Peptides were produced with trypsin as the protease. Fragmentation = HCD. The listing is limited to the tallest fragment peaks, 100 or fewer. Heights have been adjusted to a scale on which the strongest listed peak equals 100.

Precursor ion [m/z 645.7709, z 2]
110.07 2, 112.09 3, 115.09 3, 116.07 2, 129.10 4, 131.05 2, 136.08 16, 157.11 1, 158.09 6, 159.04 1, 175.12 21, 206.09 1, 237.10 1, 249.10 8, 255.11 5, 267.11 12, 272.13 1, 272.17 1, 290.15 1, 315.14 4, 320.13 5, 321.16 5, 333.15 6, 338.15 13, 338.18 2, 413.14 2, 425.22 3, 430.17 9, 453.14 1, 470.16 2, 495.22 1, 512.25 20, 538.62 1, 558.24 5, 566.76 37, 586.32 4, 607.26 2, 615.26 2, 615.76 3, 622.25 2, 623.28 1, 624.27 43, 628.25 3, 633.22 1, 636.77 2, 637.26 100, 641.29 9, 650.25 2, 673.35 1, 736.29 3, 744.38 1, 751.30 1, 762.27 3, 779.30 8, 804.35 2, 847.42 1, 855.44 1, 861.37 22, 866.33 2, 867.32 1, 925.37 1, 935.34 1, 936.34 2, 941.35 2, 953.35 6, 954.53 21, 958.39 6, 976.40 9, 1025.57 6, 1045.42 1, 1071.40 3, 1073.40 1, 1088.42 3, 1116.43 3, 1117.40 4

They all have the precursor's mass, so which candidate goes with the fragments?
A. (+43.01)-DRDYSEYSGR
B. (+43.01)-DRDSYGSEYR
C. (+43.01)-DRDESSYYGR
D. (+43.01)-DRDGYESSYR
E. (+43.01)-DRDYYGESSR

D; (+43.01)-DRDGYESSYR.

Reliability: 99%
Explained peaks: y1 175.12, y2 338.18, y3 425.22, y4 512.25, y5 641.29, y6 804.35, y7 861.37, y8 976.40, y9++ 566.76, b1 159.04, b2 315.14, b3 430.17, b5 650.25, b6 779.30, b7 866.33, b8 953.35, b9 1116.43, y1-H2O 157.11, y1-NH3 158.09, y2-NH3 321.16, y4-NH3 495.22, y5-H2O 623.28, y5-NH3 624.27, y8-H2O 958.39, y9-NH3++ 558.24, b3-NH3 413.14, b4-NH3 470.16, b5-NH3 633.22, b6-NH3 762.27, b8-H2O 935.34, b8-NH3 936.34, a1 131.05, a6 751.30, a8 925.37, precursor-H2O++ 636.77, precursor-NH3++ 637.26, internal RD 272.13, Imm-R-NH3 112.09, Imm-Y 136.08